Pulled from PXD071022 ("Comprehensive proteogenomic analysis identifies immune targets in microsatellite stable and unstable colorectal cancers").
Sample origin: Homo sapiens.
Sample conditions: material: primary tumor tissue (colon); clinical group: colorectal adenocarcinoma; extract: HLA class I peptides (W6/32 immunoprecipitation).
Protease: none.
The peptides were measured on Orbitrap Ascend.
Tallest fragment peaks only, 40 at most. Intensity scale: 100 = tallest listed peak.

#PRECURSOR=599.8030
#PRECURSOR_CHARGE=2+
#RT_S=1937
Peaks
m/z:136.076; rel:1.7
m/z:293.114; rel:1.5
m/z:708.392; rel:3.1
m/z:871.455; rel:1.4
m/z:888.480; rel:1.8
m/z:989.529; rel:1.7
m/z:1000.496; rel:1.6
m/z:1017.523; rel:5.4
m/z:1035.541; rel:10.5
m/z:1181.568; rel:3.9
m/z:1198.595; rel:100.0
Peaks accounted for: 888.480 [b7], 1017.523 [b8 +E], 293.114 [y2-H2O], 708.392 [b6-NH3], 871.455 [b7-NH3], 1000.496 [b8-NH3], 989.529 [a8], 1198.595 [p], 136.076 [immonium Y]
Assignment: RRQNVAYEY, probability 0.90
Elemental formula: C52H79N17O16 | Calculated monoisotopic mass: 1197.5891 Da | Mass error: +2.0 ppm | Matched intensity: 89% | Cleavages seen: 2 of 8 | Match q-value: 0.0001 | Protein: Ras GTPase-activating-like protein IQGAP1 (IQGAP1, P46940) | Protein's organism: Homo sapiens | Observed mass: 1197.591 Da | Residues the ladder does not order: R1-Y7